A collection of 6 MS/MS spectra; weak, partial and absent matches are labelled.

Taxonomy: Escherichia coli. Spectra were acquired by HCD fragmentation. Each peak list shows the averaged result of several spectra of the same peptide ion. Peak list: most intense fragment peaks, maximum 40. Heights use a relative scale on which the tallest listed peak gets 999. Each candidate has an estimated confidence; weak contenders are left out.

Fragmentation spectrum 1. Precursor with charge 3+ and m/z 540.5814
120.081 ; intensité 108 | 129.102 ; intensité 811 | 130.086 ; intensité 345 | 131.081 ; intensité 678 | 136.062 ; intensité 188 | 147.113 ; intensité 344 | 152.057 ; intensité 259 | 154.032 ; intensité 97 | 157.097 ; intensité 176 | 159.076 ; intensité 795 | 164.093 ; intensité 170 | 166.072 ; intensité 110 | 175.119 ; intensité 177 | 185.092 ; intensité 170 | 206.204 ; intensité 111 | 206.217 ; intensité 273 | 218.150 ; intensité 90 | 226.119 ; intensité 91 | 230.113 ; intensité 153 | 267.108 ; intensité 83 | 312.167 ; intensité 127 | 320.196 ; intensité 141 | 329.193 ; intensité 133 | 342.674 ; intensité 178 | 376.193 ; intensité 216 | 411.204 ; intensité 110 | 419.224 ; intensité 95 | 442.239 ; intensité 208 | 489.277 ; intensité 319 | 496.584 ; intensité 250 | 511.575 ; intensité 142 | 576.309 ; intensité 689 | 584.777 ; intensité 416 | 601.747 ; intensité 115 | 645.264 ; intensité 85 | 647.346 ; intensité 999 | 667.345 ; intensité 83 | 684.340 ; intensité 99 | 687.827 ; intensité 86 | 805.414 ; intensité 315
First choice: SPENHN[+0.9840]VDHEEIAK [0.50]; else SPEN[+0.9840]HNVDHEEIAK [0.40]
Too few site-determining ions to place the modification firmly.
Peak labels (top candidate):
120.081 ; intensité 108 ? | 129.102 ; intensité 811 y1-H2O | 130.086 ; intensité 345 y1-NH3 | 131.081 ; intensité 678 ? | 136.062 ; intensité 188 ? | 147.113 ; intensité 344 y1 | 152.057 ; intensité 259 ? | 154.032 ; intensité 97 ? | 157.097 ; intensité 176 a2 | 159.076 ; intensité 795 ? | 164.093 ; intensité 170 ? | 166.072 ; intensité 110 ? | 175.119 ; intensité 177 ? | 185.092 ; intensité 170 b2 | 206.204 ; intensité 111 ? | 206.217 ; intensité 273 ? | 218.150 ; intensité 90 y2 | 226.119 ; intensité 91 ? | 230.113 ; intensité 153 ? | 267.108 ; intensité 83 ? | 312.167 ; intensité 127 ? | 320.196 ; intensité 141 ? | 329.193 ; intensité 133 ? | 342.674 ; intensité 178 ? | 376.193 ; intensité 216 ? | 411.204 ; intensité 110 ? | 419.224 ; intensité 95 ? | 442.239 ; intensité 208 ? | 489.277 ; intensité 319 ? | 496.584 ; intensité 250 ? | 511.575 ; intensité 142 y13+++ | 576.309 ; intensité 689 ? | 584.777 ; intensité 416 ? | 601.747 ; intensité 115 ? | 645.264 ; intensité 85 b11++ | 647.346 ; intensité 999 ? | 667.345 ; intensité 83 ? | 684.340 ; intensité 99 ? | 687.827 ; intensité 86 ? | 805.414 ; intensité 315 ?

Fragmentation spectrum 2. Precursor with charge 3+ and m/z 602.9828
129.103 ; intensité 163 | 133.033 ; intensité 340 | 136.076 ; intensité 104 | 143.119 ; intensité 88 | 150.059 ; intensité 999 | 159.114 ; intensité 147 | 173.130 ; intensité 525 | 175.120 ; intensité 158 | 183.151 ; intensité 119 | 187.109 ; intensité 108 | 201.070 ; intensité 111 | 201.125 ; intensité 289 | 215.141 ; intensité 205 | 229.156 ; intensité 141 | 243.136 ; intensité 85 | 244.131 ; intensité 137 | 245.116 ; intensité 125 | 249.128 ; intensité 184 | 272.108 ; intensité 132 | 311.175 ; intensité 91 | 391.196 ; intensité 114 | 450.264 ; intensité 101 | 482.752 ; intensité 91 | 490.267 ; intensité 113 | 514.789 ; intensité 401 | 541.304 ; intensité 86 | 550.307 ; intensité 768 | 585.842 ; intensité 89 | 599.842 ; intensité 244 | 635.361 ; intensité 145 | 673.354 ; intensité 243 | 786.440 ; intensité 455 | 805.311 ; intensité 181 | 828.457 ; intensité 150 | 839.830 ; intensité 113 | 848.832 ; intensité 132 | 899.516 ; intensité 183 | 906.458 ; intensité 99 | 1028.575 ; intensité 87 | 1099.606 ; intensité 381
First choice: SITKDQIIEAVAAMSVM [0.99]
Protein's organism: Escherichia coli
Peak labels:
129.103 ; intensité 163 ? | 133.033 ; intensité 340 ? | 136.076 ; intensité 104 ? | 143.119 ; intensité 88 ? | 150.059 ; intensité 999 y1 | 159.114 ; intensité 147 int SV-CO | 173.130 ; intensité 525 a2 | 175.120 ; intensité 158 ? | 183.151 ; intensité 119 ? | 187.109 ; intensité 108 int SV | 201.070 ; intensité 111 ? | 201.125 ; intensité 289 b2 | 215.141 ; intensité 205 int IT | 229.156 ; intensité 141 ? | 243.136 ; intensité 85 int IE | 244.131 ; intensité 137 int KD | 245.116 ; intensité 125 ? | 249.128 ; intensité 184 y2 | 272.108 ; intensité 132 ? | 311.175 ; intensité 91 ? | 391.196 ; intensité 114 ? | 450.264 ; intensité 101 b8++ | 482.752 ; intensité 91 ? | 490.267 ; intensité 113 ? | 514.789 ; intensité 401 b9++ | 541.304 ; intensité 86 b10-H2O++ | 550.307 ; intensité 768 b10++ | 585.842 ; intensité 89 ? | 599.842 ; intensité 244 b11++ | 635.361 ; intensité 145 b12++ | 673.354 ; intensité 243 b6 | 786.440 ; intensité 455 b7 | 805.311 ; intensité 181 ? | 828.457 ; intensité 150 ? | 839.830 ; intensité 113 ? | 848.832 ; intensité 132 ? | 899.516 ; intensité 183 ? | 906.458 ; intensité 99 ? | 1028.575 ; intensité 87 b9 | 1099.606 ; intensité 381 b10

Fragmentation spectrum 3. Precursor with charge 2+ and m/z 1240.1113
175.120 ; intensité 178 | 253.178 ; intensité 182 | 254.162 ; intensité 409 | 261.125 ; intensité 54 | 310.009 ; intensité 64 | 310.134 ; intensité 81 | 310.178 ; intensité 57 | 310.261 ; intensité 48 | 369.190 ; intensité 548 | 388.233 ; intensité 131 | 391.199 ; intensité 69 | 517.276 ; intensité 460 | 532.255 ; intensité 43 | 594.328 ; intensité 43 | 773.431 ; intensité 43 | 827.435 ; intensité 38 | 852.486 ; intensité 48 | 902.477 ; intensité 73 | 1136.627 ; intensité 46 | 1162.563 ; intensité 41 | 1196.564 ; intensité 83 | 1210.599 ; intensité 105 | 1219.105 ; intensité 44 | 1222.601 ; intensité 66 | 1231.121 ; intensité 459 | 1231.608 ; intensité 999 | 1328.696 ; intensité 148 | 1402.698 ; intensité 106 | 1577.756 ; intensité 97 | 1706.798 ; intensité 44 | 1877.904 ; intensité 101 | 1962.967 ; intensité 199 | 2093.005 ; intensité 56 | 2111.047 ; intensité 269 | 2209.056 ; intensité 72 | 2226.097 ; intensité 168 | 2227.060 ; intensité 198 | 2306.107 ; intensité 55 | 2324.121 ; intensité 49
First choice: RPDYIKEFWNVVNWDEAAAR [0.90]
Protein's organism: Escherichia coli
Peak labels:
175.120 ; intensité 178 y1 | 253.178 ; intensité 182 ? | 254.162 ; intensité 409 b2 | 261.125 ; intensité 54 ? | 310.009 ; intensité 64 ? | 310.134 ; intensité 81 ? | 310.178 ; intensité 57 ? | 310.261 ; intensité 48 ? | 369.190 ; intensité 548 b3 | 388.233 ; intensité 131 y4 | 391.199 ; intensité 69 ? | 517.276 ; intensité 460 y5 | 532.255 ; intensité 43 b4 | 594.328 ; intensité 43 ? | 773.431 ; intensité 43 b6 | 827.435 ; intensité 38 ? | 852.486 ; intensité 48 ? | 902.477 ; intensité 73 b7 | 1136.627 ; intensité 46 ? | 1162.563 ; intensité 41 ? | 1196.564 ; intensité 83 ? | 1210.599 ; intensité 105 ? | 1219.105 ; intensité 44 ? | 1222.601 ; intensité 66 ? | 1231.121 ; intensité 459 prec-H2O++ | 1231.608 ; intensité 999 prec-NH3++ | 1328.696 ; intensité 148 ? | 1402.698 ; intensité 106 ? | 1577.756 ; intensité 97 y13 | 1706.798 ; intensité 44 y14 | 1877.904 ; intensité 101 ? | 1962.967 ; intensité 199 b15 | 2093.005 ; intensité 56 ? | 2111.047 ; intensité 269 y17 | 2209.056 ; intensité 72 y18-NH3 | 2226.097 ; intensité 168 ? | 2227.060 ; intensité 198 ? | 2306.107 ; intensité 55 y19-NH3 | 2324.121 ; intensité 49 ?

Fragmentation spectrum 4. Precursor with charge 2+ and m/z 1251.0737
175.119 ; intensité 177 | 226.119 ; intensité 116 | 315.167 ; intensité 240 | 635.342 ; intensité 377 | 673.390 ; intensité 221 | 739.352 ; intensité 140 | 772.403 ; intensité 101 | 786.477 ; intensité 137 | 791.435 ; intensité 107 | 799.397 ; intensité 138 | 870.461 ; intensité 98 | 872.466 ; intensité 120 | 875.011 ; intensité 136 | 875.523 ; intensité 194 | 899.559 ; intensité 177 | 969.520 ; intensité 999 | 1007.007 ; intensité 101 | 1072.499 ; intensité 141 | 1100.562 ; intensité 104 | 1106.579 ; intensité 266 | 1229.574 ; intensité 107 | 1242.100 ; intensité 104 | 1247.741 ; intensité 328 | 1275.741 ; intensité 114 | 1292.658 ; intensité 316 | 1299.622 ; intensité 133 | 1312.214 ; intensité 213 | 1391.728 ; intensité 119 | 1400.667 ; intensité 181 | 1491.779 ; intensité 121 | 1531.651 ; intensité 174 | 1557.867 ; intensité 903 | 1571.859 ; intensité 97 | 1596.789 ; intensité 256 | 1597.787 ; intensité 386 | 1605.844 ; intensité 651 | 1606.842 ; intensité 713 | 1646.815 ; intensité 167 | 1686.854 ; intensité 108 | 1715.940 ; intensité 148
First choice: SGDN[+0.9840]DSADYALVWHPPVEMLAGR [0.90]
Protein's organism: Escherichia coli
Peak labels:
175.119 ; intensité 177 y1 | 226.119 ; intensité 116 ? | 315.167 ; intensité 240 ? | 635.342 ; intensité 377 ? | 673.390 ; intensité 221 ? | 739.352 ; intensité 140 ? | 772.403 ; intensité 101 ? | 786.477 ; intensité 137 ? | 791.435 ; intensité 107 ? | 799.397 ; intensité 138 ? | 870.461 ; intensité 98 ? | 872.466 ; intensité 120 y8 | 875.011 ; intensité 136 ? | 875.523 ; intensité 194 ? | 899.559 ; intensité 177 ? | 969.520 ; intensité 999 y9 | 1007.007 ; intensité 101 ? | 1072.499 ; intensité 141 ? | 1100.562 ; intensité 104 ? | 1106.579 ; intensité 266 y10 | 1229.574 ; intensité 107 ? | 1242.100 ; intensité 104 ? | 1247.741 ; intensité 328 ? | 1275.741 ; intensité 114 ? | 1292.658 ; intensité 316 y11 | 1299.622 ; intensité 133 ? | 1312.214 ; intensité 213 ? | 1391.728 ; intensité 119 y12 | 1400.667 ; intensité 181 ? | 1491.779 ; intensité 121 ? | 1531.651 ; intensité 174 ? | 1557.867 ; intensité 903 ? | 1571.859 ; intensité 97 ? | 1596.789 ; intensité 256 ? | 1597.787 ; intensité 386 ? | 1605.844 ; intensité 651 ? | 1606.842 ; intensité 713 ? | 1646.815 ; intensité 167 ? | 1686.854 ; intensité 108 ? | 1715.940 ; intensité 148 ?

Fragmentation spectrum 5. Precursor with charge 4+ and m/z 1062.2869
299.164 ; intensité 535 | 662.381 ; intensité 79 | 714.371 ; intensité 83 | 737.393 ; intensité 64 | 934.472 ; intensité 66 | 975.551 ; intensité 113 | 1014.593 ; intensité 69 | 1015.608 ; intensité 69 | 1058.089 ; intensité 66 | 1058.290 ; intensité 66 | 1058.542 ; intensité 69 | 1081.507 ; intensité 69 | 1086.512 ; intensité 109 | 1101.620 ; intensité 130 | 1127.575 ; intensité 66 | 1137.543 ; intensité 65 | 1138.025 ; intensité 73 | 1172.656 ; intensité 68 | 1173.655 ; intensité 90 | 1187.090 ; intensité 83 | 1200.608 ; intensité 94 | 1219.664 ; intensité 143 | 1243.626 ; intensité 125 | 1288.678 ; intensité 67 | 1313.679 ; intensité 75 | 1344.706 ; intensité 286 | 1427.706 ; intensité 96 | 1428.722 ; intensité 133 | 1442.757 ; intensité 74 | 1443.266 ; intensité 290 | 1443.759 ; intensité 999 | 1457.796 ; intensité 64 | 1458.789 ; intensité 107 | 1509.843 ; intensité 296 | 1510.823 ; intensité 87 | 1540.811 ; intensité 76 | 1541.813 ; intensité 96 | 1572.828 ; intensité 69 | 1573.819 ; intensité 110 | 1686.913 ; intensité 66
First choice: SKLENMFANMTEGEVHEVN[+0.9840]IVLKADVQGSVEAISDSLLK [0.25]; else SKLEN[+0.9840]MFANMTEGEVHEVNIVLKADVQGSVEAISDSLLK [0.15]; else SKLENMFAN[+0.9840]MTEGEVHEVNIVLKADVQGSVEAISDSLLK [0.15]
Too few site-determining ions to place the modification firmly.
Peak labels (top candidate):
299.164 ; intensité 535 ? | 662.381 ; intensité 79 y6 | 714.371 ; intensité 83 y14-H2O++ | 737.393 ; intensité 64 ? | 934.472 ; intensité 66 b25+++ | 975.551 ; intensité 113 y9 | 1014.593 ; intensité 69 ? | 1015.608 ; intensité 69 ? | 1058.089 ; intensité 66 ? | 1058.290 ; intensité 66 ? | 1058.542 ; intensité 69 ? | 1081.507 ; intensité 69 b19++ | 1086.512 ; intensité 109 ? | 1101.620 ; intensité 130 ? | 1127.575 ; intensité 66 ? | 1137.543 ; intensité 65 ? | 1138.025 ; intensité 73 b20++ | 1172.656 ; intensité 68 ? | 1173.655 ; intensité 90 ? | 1187.090 ; intensité 83 ? | 1200.608 ; intensité 94 ? | 1219.664 ; intensité 143 ? | 1243.626 ; intensité 125 ? | 1288.678 ; intensité 67 ? | 1313.679 ; intensité 75 ? | 1344.706 ; intensité 286 ? | 1427.706 ; intensité 96 ? | 1428.722 ; intensité 133 y14-NH3 | 1442.757 ; intensité 74 ? | 1443.266 ; intensité 290 ? | 1443.759 ; intensité 999 ? | 1457.796 ; intensité 64 ? | 1458.789 ; intensité 107 ? | 1509.843 ; intensité 296 ? | 1510.823 ; intensité 87 ? | 1540.811 ; intensité 76 y29++ | 1541.813 ; intensité 96 ? | 1572.828 ; intensité 69 ? | 1573.819 ; intensité 110 ? | 1686.913 ; intensité 66 ?

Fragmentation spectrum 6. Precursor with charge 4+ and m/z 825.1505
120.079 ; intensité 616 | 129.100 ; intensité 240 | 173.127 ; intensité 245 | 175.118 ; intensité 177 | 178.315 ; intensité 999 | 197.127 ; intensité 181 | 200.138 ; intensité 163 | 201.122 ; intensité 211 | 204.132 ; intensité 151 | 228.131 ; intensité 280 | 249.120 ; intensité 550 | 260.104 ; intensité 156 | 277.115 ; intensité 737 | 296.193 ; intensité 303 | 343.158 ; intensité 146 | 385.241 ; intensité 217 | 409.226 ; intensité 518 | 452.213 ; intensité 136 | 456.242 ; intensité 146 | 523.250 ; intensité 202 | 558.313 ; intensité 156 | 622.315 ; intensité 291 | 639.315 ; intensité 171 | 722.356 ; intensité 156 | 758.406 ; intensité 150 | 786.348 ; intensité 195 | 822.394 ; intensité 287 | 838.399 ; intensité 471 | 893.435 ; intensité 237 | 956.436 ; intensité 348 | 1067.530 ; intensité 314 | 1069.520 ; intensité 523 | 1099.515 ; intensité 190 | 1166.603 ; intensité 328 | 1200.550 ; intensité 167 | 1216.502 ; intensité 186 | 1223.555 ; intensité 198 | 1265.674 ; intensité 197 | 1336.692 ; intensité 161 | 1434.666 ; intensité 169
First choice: SLIAGHM[+15.9949]TEIMQLLN[+0.9840]LDLADDSLM[+15.9949]ETPHR [0.90]
Protein's organism: Escherichia coli
Peak labels:
120.079 ; intensité 616 ? | 129.100 ; intensité 240 ? | 173.127 ; intensité 245 a2 | 175.118 ; intensité 177 y1 | 178.315 ; intensité 999 ? | 197.127 ; intensité 181 ? | 200.138 ; intensité 163 ? | 201.122 ; intensité 211 b2 | 204.132 ; intensité 151 ? | 228.131 ; intensité 280 ? | 249.120 ; intensité 550 ? | 260.104 ; intensité 156 ? | 277.115 ; intensité 737 ? | 296.193 ; intensité 303 b3-H2O | 343.158 ; intensité 146 ? | 385.241 ; intensité 217 b4 | 409.226 ; intensité 518 y3 | 452.213 ; intensité 136 ? | 456.242 ; intensité 146 ? | 523.250 ; intensité 202 ? | 558.313 ; intensité 156 ? | 622.315 ; intensité 291 ? | 639.315 ; intensité 171 y5 | 722.356 ; intensité 156 y6-CH4SO | 758.406 ; intensité 150 ? | 786.348 ; intensité 195 y6 | 822.394 ; intensité 287 ? | 838.399 ; intensité 471 ? | 893.435 ; intensité 237 ? | 956.436 ; intensité 348 b9 | 1067.530 ; intensité 314 ? | 1069.520 ; intensité 523 b10 | 1099.515 ; intensité 190 ? | 1166.603 ; intensité 328 ? | 1200.550 ; intensité 167 b11 | 1216.502 ; intensité 186 y10 | 1223.555 ; intensité 198 y11-CH4SO | 1265.674 ; intensité 197 ? | 1336.692 ; intensité 161 ? | 1434.666 ; intensité 169 ?